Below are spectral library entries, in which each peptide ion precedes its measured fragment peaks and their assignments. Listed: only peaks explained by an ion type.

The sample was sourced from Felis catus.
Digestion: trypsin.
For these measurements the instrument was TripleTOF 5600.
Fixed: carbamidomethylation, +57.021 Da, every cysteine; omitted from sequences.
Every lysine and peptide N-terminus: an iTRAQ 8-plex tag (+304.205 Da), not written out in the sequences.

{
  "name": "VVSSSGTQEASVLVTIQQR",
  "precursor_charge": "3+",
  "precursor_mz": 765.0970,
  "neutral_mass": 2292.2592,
  "mass_to_charge": [175.117, 404.282, 503.348, 590.381, 645.366, 659.410, 744.434, 821.476, 857.503, 922.528, 956.578, 1043.632, 1319.671],
  "int": [68, 100, 29, 28, 76, 28, 88, 21, 56, 28, 37, 45, 37],
  "ion": ["y1", "b1", "b2", "b3", "y5", "b4-H2O", "y6", "b6", "y7", "b7", "y8", "y9", "b11-H2O"]
}
Reliability: 99%

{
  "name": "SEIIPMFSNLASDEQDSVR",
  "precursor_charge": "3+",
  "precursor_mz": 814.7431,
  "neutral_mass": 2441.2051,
  "mass_to_charge": [175.120, 274.186, 361.225, 392.240, 459.223, 476.247, 493.291, 503.285, 521.278, 604.312, 715.339, 729.440, 733.340, 747.464, 844.505, 848.386, 935.414, 975.549, 988.429, 1006.444, 1101.525, 1119.540, 1320.603, 1323.689, 1436.765],
  "int": [24, 11, 42, 20, 10, 14, 18, 10, 78, 23, 10, 11, 35, 100, 11, 18, 65, 35, 14, 100, 11, 23, 11, 12, 10],
  "ion": ["y1", "y2", "y3", "b1", "y4-NH3", "y4", "a2", "b2-H2O", "b2", "y5", "y6-H2O", "b4-H2O", "y6", "b4", "b5", "y7", "y8", "b6", "y9-H2O", "y9", "y10-H2O", "y10", "y12", "b9", "b10"]
}
Reliability: 99%

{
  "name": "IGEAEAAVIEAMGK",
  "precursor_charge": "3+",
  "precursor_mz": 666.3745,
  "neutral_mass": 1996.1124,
  "mass_to_charge": [104.053, 258.108, 305.212, 390.300, 418.293, 451.315, 475.318, 508.339, 604.350, 639.384, 675.396, 710.426, 776.449, 786.430, 804.442, 839.444, 875.478, 946.513, 952.551, 1045.591],
  "int": [5, 5, 18, 5, 53, 23, 8, 68, 41, 17, 6, 20, 5, 8, 12, 20, 100, 10, 12, 41],
  "ion": ["imm. M", "internal GEA", "intact tag", "a1", "b1", "y1", "b2", "y2", "b3", "y3", "b4", "y4", "a5", "b5-H2O", "b5", "y5", "b6", "b7", "y6", "b8"]
}
Reliability: 99%

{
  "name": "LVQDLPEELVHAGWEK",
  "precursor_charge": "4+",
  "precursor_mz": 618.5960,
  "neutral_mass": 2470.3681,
  "mass_to_charge": [110.071, 390.295, 418.293, 451.323, 469.233, 489.366, 516.283, 517.362, 562.353, 580.361, 743.430, 760.459, 823.455, 1031.558, 1130.634],
  "int": [25, 13, 100, 25, 21, 8, 10, 31, 8, 12, 8, 23, 40, 19, 10],
  "ion": ["imm. H", "a1", "b1", "y1", "internal LPEE", "a2", "y6 2+", "b2", "y2-H2O", "y2", "b4-NH3", "b4", "y4", "y6", "y7"]
}
Reliability: 99%

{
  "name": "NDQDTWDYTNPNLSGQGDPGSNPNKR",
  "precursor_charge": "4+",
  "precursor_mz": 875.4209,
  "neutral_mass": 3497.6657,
  "mass_to_charge": [136.075, 159.091, 175.118, 184.108, 186.087, 212.102, 302.113, 305.210, 325.186, 356.157, 358.137, 403.159, 412.221, 419.250, 534.281, 578.327, 662.330, 760.337, 777.365, 801.485, 809.430, 818.514, 860.400, 878.411, 932.550, 971.508, 1019.595, 1046.485, 1064.507, 1076.611, 1156.640, 1161.510, 1173.661, 1179.518, 1342.589, 1345.710, 1425.624, 1443.636, 1530.793, 1617.809, 1730.910],
  "int": [14, 11, 3, 4, 2, 22, 4, 2, 6, 3, 2, 2, 2, 12, 24, 2, 8, 3, 26, 5, 3, 13, 11, 18, 3, 3, 2, 2, 5, 4, 3, 3, 100, 46, 4, 3, 4, 2, 5, 7, 3],
  "ion": ["imm. Y", "imm. W", "y1", "internal NP-CO", "internal GQ", "internal NP", "internal WD", "intact tag", "internal PNL", "internal PGSN", "internal GQGD", "internal DTW", "internal PNLS", "b1", "b2", "y8-H2O 2+", "b3", "b4-NH3", "b4", "y4-NH3", "y13 2+", "y4", "b5-H2O", "b5", "y5", "y16 2+", "y6", "b6-H2O", "b6", "y7", "y8-NH3", "b7-H2O", "y8", "b7", "b8", "y10", "b9-H2O", "b9", "y12", "y13", "y14"]
}
Reliability: 99%